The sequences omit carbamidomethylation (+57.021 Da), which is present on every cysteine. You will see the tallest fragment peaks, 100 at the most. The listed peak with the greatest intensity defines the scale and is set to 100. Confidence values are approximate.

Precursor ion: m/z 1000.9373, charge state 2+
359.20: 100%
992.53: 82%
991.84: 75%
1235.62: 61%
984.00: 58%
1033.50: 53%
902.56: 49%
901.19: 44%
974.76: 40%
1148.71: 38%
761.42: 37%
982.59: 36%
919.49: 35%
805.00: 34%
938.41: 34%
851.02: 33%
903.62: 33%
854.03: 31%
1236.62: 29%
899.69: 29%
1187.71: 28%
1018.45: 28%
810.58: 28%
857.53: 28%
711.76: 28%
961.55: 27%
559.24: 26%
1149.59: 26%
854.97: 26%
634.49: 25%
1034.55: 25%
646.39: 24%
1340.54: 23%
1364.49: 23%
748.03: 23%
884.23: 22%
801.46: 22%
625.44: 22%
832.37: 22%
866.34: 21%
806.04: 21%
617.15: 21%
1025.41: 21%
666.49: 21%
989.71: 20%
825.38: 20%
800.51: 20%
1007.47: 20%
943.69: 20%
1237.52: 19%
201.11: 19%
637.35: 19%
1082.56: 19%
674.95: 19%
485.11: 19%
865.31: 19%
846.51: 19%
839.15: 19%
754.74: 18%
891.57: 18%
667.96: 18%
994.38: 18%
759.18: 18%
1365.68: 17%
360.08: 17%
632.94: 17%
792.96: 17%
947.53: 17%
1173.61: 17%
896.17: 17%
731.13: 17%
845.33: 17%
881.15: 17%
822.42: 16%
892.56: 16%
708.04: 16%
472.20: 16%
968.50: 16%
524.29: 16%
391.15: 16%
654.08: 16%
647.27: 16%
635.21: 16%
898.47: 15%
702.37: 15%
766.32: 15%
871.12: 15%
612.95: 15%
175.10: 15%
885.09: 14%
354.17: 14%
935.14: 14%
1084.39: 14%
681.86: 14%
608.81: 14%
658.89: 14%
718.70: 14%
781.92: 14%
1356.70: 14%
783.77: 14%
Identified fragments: 175.10: y1 +R, 359.20: y3 +PS, 472.20: y4 +L, 559.24: y5 +S, 646.39: y6 +S, 761.42: y7 +D, 832.37: y8 +A, 919.49: y9 +S, 1033.50: y10 +N, 1148.71: y11 +D, 1235.62: y12 +S, 1364.49: y13 +E, 901.19: y17 2+, 201.11: b2 +LS, 637.35: b6, 766.32: b7 +E, 968.50: b9 +SD, 1082.56: b10 +N, 825.38: a8, 991.84: precursor-H2O 2+, 360.08: y3 M+1, 1034.55: y10 M+1, 1149.59: y11 M+1, 1236.62: y12 M+1, 1365.68: y13 M+1
Rank 1: LSFSDSESDNSADSSLPSR
Probability correct: 99%
Mods: none; Calculated mass: 1999.8607 Da; Precursor error: -0.3 ppm; Share of listed intensity explained: 32%; Bond coverage: 13 of 18; Taxon: Homo sapiens; Measured neutral mass: 1999.860 Da; Order not shown by the fragments: L1-S2, F3-S6, P17-S18

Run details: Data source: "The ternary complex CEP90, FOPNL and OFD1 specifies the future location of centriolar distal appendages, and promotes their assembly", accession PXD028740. Organism of origin: Homo sapiens. Sample details: strain: HEK293 Flp-In T-REx; material: centrosome-nucleus complexes; extract: streptavidin pull-down (BioID). Digestion of the proteins employed trypsin. Note that the data were acquired on Orbitrap Fusion with CID fragmentation. Expect fragment mass errors of up to 0.5 m/z.